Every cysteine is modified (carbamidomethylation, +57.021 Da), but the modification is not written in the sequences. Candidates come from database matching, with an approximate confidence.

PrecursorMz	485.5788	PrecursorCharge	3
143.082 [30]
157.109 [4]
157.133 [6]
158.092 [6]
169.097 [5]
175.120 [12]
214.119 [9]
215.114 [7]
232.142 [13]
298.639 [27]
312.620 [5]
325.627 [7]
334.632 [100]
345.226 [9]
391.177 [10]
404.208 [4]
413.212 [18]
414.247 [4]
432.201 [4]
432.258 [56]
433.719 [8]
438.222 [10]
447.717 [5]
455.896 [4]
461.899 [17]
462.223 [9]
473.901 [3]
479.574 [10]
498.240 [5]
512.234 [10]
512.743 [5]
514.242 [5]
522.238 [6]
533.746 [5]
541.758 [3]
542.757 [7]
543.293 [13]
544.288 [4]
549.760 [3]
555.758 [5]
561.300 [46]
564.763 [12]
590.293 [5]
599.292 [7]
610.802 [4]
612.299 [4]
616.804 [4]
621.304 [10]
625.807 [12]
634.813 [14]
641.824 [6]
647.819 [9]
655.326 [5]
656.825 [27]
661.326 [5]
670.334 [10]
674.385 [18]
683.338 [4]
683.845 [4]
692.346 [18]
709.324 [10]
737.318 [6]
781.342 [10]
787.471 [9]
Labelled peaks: 175.120 is y1 +R | 232.142 is y2 +G | 345.226 is y3 +L | 432.258 is y4 +S | 561.300 is y5 +E | 674.385 is y6 +L | 787.471 is y7 +L | 514.242 is y9^2 +SD[Cation:Ca] | 564.763 is y10^2 +T | 621.304 is y11^2 +I | 656.825 is y12^2 +A | 438.222 is y12^3 | 692.346 is y13^2 +A | 461.899 is y13^3 | 143.082 is b2 +AA | 214.119 is b3 +A | 781.342 is b8 | 157.109 is y1-H2O | 158.092 is y1-NH3 | 215.114 is y2-NH3 | 414.247 is y4-H2O | 543.293 is y5-H2O | 555.758 is y10-H2O^2 | 612.299 is y11-H2O^2 | 647.819 is y12-H2O^2 | 683.338 is y13-H2O^2 | 479.574 is prec-H2O^3 | 683.845 is y13-H2O^2+i
Shortlist:
1. AAAITSDLLESLGR, carrying a calcium ion in place of two protons (+37.947 Da) at an undetermined site 0.90
From protein: Periostin (Postn, Q62009); Residues: 254-267

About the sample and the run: The material is from Mus musculus. Digestion of the proteins employed trypsin. Spectra were acquired by HCD fragmentation; the instrument was Q Exactive.